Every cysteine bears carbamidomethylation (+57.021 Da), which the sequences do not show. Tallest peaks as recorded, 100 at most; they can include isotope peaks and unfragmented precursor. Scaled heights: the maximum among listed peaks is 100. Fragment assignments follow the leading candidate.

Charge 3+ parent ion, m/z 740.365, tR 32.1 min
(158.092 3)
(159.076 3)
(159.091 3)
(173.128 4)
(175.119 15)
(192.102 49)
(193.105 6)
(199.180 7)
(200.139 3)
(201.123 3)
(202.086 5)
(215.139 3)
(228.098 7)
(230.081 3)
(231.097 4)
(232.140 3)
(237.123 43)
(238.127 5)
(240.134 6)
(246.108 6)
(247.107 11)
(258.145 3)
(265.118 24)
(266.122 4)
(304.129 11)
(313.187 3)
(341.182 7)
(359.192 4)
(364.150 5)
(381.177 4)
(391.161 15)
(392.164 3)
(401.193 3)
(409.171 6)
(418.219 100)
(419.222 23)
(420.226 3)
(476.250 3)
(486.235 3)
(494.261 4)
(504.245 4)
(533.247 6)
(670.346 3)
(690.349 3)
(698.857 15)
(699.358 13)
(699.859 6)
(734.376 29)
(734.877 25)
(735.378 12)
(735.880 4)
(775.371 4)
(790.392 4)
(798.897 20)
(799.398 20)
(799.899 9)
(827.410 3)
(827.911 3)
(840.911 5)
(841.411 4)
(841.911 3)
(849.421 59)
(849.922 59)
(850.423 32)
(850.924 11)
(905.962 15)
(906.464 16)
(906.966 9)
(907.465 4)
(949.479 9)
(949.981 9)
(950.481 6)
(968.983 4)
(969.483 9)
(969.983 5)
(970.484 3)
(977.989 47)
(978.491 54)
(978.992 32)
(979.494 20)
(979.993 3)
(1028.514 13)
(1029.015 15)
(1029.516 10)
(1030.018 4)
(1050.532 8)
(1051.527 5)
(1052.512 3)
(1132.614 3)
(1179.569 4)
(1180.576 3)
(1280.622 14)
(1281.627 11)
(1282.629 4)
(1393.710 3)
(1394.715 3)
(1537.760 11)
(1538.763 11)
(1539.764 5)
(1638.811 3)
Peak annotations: 175.119 y(1)+ +R; 232.140 y(2)+ +G; 418.219 y(3)+ +W; 533.247 y(4)+ +D; 775.371 y(6)+ +LE; 670.346 y(11)++; 698.857 y(12)++ +G; 734.376 y(13)++ +A; 798.897 y(14)++ +E; 849.421 y(15)++ +T; 905.962 y(16)++ +I; 949.479 y(17)++ +S; 977.989 y(18)++ +G; 1028.514 y(19)++ +T; 265.118 b(2)+ +YT; 409.171 b(4)+ +GS; 158.092 y(1)-NH3+; 401.193 y(3)-NH3+; 690.349 y(12)-NH3++; 840.911 y(15)-NH3++; 968.983 y(18)-H2O++; 969.483 y(18)-NH3++; 247.107 b(2)-H2O+; 304.129 b(3)-H2O+; 391.161 b(4)-H2O+; 504.245 b(5)-H2O+; 237.123 a(2)+; 381.177 a(4)+; 159.076 TG internal; 173.128 SI-CO internal; 201.123 SI internal; 215.139 IT internal; 228.098 TGS-H2O internal; 231.097 TE internal; 240.134 GSI-H2O internal; 246.108 TGS internal; 258.145 GSI internal; 359.192 TGSI internal; 159.091 immonium W; 238.127 a(2)+ M+1; 266.122 b(2)+ M+1; 392.164 b(4)-H2O+ M+1; 419.222 y(3)+ M+1; 420.226 y(3)+ M+2; 699.358 y(12)++ M+1; 699.859 y(12)++ M+2; 734.877 y(13)++ M+1; 735.378 y(13)++ M+2; 735.880 y(13)++ M+3; 799.398 y(14)++ M+1; 799.899 y(14)++ M+2; 841.411 y(15)-NH3++ M+1; 841.911 y(15)-NH3++ M+2; 849.922 y(15)++ M+1; 850.423 y(15)++ M+2; 850.924 y(15)++ M+3; 906.464 y(16)++ M+1; 906.966 y(16)++ M+2; 907.465 y(16)++ M+3; 949.981 y(17)++ M+1; 950.481 y(17)++ M+2; 969.983 y(18)-NH3++ M+1; 970.484 y(18)-NH3++ M+2; 978.491 y(18)++ M+1; 978.992 y(18)++ M+2; 979.494 y(18)++ M+3; 1029.015 y(19)++ M+1; 1029.516 y(19)++ M+2; 1030.018 y(19)++ M+3
Rank 1: YTGSITEAGGTIHRLEDWGR [almost certain, 99%]
Modifications: none | Formula: C96H147N29O32 | Backbone bonds with an ion: 14 of 19 | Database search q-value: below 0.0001 | From protein: Small ribosomal subunit protein bS6 (rpsF, B6EMP6) | Residues: 25-44 | Organism: Aliivibrio salmonicida | Order not shown by the fragments: G10-R14, L15-E16

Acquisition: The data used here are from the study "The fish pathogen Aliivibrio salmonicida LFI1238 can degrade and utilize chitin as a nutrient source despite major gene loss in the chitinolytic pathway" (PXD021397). This one is from Aliivibrio salmonicida LFI1238. Sample details: strain: LFI1238; medium: minimal medium with 1% beta-chitin as sole carbon source; time: mid-exponential phase. The enzyme used for digestion was trypsin. Data were collected with HCD fragmentation on Q Exactive.